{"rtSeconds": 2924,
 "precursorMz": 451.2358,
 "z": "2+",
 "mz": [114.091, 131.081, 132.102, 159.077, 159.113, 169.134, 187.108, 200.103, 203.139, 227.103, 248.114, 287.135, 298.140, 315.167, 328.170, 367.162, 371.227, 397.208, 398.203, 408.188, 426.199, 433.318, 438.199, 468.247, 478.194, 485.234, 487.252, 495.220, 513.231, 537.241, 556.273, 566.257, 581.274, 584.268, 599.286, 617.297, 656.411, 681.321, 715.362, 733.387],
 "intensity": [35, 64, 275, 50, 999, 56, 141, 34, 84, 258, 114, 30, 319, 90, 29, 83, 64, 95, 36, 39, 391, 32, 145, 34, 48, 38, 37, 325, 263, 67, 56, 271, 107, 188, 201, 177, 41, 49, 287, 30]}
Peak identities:
132.102,y1
203.139,y2
715.362,y7
187.108,b2
114.091,y1-H2O
681.321,b7-H2O
159.113,a2
287.135,internal AQS
298.140,internal PEA
397.208,internal VPEA
426.199,internal PEAQ
513.231,internal PEAQS
584.268,internal PEAQSA
Putative peptide: SVPEAQSAL
Certainty: 75%
Not ruled out: other (prob. 25%)
Precursor neutral mass: 900.457 Da

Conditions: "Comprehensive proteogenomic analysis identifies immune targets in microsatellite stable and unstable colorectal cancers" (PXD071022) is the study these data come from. The sample comes from Homo sapiens. The sample: material: primary tumor tissue (colon); clinical group: colorectal adenocarcinoma; extract: HLA class I peptides (W6/32 immunoprecipitation). The experiment did not involve protease digestion of the sample. Spectra from Orbitrap Ascend.